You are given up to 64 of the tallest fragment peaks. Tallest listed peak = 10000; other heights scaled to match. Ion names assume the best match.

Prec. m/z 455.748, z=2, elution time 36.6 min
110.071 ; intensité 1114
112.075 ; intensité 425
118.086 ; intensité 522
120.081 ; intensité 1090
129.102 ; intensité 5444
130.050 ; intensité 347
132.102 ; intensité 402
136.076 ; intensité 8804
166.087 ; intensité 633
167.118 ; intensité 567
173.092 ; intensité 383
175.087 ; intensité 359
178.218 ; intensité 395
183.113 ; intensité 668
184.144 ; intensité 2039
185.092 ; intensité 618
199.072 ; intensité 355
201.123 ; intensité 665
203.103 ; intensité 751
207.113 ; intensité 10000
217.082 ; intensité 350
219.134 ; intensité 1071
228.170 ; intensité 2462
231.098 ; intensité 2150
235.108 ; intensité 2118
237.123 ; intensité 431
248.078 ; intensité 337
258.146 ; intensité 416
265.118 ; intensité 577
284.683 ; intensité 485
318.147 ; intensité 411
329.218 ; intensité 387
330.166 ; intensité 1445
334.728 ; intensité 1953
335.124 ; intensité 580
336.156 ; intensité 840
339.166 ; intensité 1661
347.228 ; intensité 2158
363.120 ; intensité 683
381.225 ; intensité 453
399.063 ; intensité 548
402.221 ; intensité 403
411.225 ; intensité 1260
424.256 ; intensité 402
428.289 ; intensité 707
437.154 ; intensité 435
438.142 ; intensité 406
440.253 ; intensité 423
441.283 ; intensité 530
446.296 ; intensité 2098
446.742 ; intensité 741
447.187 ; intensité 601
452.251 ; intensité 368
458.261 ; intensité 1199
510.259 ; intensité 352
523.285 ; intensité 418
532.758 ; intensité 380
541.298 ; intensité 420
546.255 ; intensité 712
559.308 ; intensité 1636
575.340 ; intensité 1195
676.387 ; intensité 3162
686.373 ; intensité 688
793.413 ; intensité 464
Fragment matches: y1 (118.086) | y2 (219.134) | y3 (347.228) | y4 (446.296) | y5 (575.340) | y6 (676.387) | b2 (235.108) | b3 (336.156) | b7 (793.413) | y2-H2O (201.123) | y3-H2O (329.218) | y4-H2O (428.289) | y7-H2O++ (411.225) | b3-H2O (318.147) | b4-H2O (447.187) | b5-H2O (546.255) | a2 (207.113) | precursor-H2O++ (446.742) | int. TE-CO (203.103) | int. VK (228.170) | int. TE (231.098) | int. YT-CO (237.123) | int. YT (265.118) | int. TEV (330.166) | int. TEVK (458.261) | Y immonium (136.076)
Potential peptides: {"AYTEVKTV": 0.99}
Modifications: none | Molecular formula: C41H67N9O14 | Monoisotopic mass: 909.4807 Da | Explained intensity: 62% | Cleavages seen: 6 of 7 | Precursor neutral mass: 909.481 Da | Order taken from the database: A1-Y2

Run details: Organism: Homo sapiens. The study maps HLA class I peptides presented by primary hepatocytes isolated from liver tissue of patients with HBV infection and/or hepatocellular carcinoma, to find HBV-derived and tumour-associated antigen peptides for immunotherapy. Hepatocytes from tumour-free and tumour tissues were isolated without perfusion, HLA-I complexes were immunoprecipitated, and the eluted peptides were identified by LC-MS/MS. HLA-I immunoprecipitation from isolated hepatocytes; peptides eluted with 0.15% TFA, 10 kDa filtered, C18/HLB desalted; nanoLC (50 cm C18, 2 h gradient) on Orbitrap Fusion Lumos, positive mode, DDA with HCD fragmentation. Sample conditions: extract: HLA-I bound peptides (immunoprecipitation). These are peptides measured without any protease digest. Mass spectrometer: Orbitrap Fusion Lumos. Fragmentation method: HCD.